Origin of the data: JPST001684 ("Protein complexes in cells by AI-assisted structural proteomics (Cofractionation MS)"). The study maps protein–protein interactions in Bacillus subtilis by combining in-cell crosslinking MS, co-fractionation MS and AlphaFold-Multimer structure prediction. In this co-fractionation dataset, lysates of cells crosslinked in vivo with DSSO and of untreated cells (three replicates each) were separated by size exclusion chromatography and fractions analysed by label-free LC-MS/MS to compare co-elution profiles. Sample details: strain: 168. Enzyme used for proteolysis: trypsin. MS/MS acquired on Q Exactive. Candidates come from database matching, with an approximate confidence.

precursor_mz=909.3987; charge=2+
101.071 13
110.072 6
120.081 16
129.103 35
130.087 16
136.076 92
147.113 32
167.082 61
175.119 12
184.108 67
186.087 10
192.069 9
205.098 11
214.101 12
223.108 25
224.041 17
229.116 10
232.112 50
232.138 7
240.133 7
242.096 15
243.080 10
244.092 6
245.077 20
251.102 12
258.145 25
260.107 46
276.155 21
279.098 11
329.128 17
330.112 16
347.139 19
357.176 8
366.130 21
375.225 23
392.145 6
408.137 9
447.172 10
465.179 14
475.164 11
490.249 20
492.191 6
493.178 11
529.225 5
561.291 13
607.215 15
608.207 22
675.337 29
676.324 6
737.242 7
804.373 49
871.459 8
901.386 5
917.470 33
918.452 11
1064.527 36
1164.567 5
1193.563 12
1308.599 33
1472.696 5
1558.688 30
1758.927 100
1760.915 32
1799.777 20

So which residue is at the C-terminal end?
Lysine, K.

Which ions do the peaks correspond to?
147.113: y1 +K
276.155: y2 +Q[+0.9840]
375.225: y3 +V
490.249: y4 +D
561.291: y5 +A
675.337: y6 +N
804.373: y7 +E
917.470: y8 +L
1064.527: y9 +F
1193.563: y10 +E
1308.599: y11 +D
1558.688: y13 +SY
260.107: b2 +QM
347.139: b3 +S
129.103: y1-H2O
130.087: y1-NH3
258.145: y2-H2O
242.096: b2-H2O
243.080: b2-NH3
329.128: b3-H2O
330.112: b3-NH3
492.191: b4-H2O
493.178: b4-NH3
607.215: b5-H2O
608.207: b5-NH3
737.242: b6-NH3
101.071: a1
232.112: a2
186.087: NA internal
223.108: SY-CO internal
244.092: EN internal
245.077: DE internal
251.102: SY internal
279.098: YD internal
357.176: LEN internal
366.130: SYD internal
392.145: DEF internal
120.081: imm F
136.076: imm Y

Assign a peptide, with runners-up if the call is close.
QMSYDEFLENADVQ[+0.9840]K, probability 99%

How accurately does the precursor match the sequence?
Referenced to the computed m/z of 909.3985, the error is +0.2 ppm.

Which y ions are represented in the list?
y1, y2, y3, y4, y5, y6, y7, y8, y9, y10, y11 and y13.